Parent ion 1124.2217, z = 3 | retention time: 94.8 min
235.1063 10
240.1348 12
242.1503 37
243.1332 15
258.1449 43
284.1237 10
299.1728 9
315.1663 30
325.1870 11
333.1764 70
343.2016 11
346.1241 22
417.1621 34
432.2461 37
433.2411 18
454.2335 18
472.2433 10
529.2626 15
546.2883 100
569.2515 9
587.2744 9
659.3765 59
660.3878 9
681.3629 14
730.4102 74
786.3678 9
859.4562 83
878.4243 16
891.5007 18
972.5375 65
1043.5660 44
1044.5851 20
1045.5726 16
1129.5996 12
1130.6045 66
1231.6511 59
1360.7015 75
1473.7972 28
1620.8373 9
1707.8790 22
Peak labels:
ion	m/z
y2 +E[Carbamidomethyl]K	333.1764
y3 +V	432.2461
y4 +N	546.2883
y5 +L	659.3765
y6 +A	730.4102
y7 +E	859.4562
y8 +L	972.5375
y9 +A	1043.5660
y10 +S	1130.6045
y11 +T	1231.6511
y12 +E	1360.7015
y13 +I	1473.7972
y14 +F	1620.8373
y15 +S	1707.8790
b3 +AVA	242.1503
b4 +T	343.2016
b5 +E	472.2433
b6 +D	587.2744
b8 +AQ	786.3678
y2-H2O	315.1663
y4-NH3	529.2626
b4-H2O	325.1870
b5-H2O	454.2335
b6-H2O	569.2515
YA internal	235.1063
EK-H2O internal	240.1348
IE internal	243.1332
EK internal	258.1449
ALN internal	299.1728
TED internal	346.1241
ATED internal	417.1621
First choice: AVATEDAQSYAEKEGLSFIETSALEALNVE[Carbamidomethyl]K
Match probability: 75%
Alternative assignments: -

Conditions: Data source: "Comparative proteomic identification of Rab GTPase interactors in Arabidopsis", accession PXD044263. Sample species: Arabidopsis thaliana. Sample details: strain: Col-0; material: roots; treatment: naphthyl acetic acid; dose: 5 µM; time: 3 days after treatment (17 days growth); medium: 0.3x Murashige and Skoog, 1% sucrose, liquid; extract: anti-GFP co-immunoprecipitation of crosslinked microsomes. For digestion, trypsin was used. The instrument used was Q Exactive.